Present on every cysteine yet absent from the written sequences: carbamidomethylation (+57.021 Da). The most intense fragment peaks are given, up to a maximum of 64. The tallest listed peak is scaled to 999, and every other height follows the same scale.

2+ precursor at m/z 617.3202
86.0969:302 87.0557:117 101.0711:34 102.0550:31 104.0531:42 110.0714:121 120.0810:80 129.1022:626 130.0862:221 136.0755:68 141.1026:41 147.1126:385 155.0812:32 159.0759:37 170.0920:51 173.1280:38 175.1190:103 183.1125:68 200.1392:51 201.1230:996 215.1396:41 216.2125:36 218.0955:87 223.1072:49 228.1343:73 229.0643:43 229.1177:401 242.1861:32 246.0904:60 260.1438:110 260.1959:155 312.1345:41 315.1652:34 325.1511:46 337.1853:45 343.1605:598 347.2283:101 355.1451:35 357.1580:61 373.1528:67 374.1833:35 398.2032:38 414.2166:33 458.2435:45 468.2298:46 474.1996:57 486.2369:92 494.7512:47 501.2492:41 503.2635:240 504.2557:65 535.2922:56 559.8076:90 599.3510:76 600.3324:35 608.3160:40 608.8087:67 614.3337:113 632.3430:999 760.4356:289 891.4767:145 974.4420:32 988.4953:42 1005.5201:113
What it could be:
1) DLNMKPGMSLK	99%
Elemental formula: C52H92N14O16S2
Error: +0.1 ppm
Protein's organism: Mus musculus
Precursor neutral mass: 1232.626 Da
Residues whose order the peaks leave open: G7-M8
Explained peaks: 86.0969 L/I immonium; 87.0557 N immonium; 104.0531 M immonium; 129.1022 y1-H2O; 130.0862 y1-NH3; 147.1126 y1; 155.0812 PG internal; 200.1392 LN-CO internal; 201.1230 a2; 218.0955 NM-CO internal; 228.1343 LN internal; 229.1177 b2; 242.1861 y2-H2O; 246.0904 NM internal; 260.1438 MK internal; 260.1959 y2; 315.1652 a3; 325.1511 b3-H2O; 343.1605 b3; 347.2283 y3; 373.1528 PGMS internal; 374.1833 NMK internal; 414.2166 MKPG internal; 474.1996 b4; 486.2369 PGMSL internal; 494.7512 y9-NH3^2; 503.2635 y9^2; 535.2922 y5; 559.8076 y10^2; 608.3160 p-H2O^2; 608.8087 p-NH3^2; 614.3337 y6-H2O; 632.3430 y6; 760.4356 y7; 891.4767 y8; 974.4420 b9; 988.4953 y9-NH3; 1005.5201 y9

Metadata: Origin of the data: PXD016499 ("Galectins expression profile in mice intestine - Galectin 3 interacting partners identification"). Biological source: Mus musculus. Recorded for this sample: strain: C57BL/6; material: jejunum enterocytes. The protease used was trypsin. Fragmentation mode: HCD.